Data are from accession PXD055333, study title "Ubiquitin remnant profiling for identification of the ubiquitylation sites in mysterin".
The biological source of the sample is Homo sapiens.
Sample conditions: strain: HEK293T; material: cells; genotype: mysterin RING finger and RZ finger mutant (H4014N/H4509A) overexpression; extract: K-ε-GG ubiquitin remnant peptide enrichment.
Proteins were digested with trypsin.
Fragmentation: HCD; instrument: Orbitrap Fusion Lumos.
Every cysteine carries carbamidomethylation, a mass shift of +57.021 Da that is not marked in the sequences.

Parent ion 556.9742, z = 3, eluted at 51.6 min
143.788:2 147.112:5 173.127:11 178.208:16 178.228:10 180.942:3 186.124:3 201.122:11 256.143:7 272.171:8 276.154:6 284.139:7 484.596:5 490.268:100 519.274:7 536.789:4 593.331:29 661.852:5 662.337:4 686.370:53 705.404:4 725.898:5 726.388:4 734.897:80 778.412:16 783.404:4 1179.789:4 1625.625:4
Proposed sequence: LSPWIRPDSK(gg)VEK
Certainty: fairly confident
Formula: C75H121N21O22
Precursor error: +0.8 ppm
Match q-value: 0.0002
Source protein: Protein arginine N-methyltransferase 5 (PRMT5, O14744)
Protein positions: 86-98
Organism: Homo sapiens
Observed mass: 1667.901 Da
Order taken from the database: R6-V11
Interpreted peaks: 147.112 = y(1), 276.154 = y(2), 536.789 = y(8)^2, 593.331 = y(9)^2, 686.370 = y(10)^2, 734.897 = y(11)^2, 490.268 = y(11)^3, 778.412 = y(12)^2, 519.274 = y(12)^3, 201.122 = b(2), 725.898 = y(11)-H2O^2, 726.388 = y(11)-NH3^2, 173.127 = a(2), 256.143 = int(PW-CO), 284.139 = int(PW)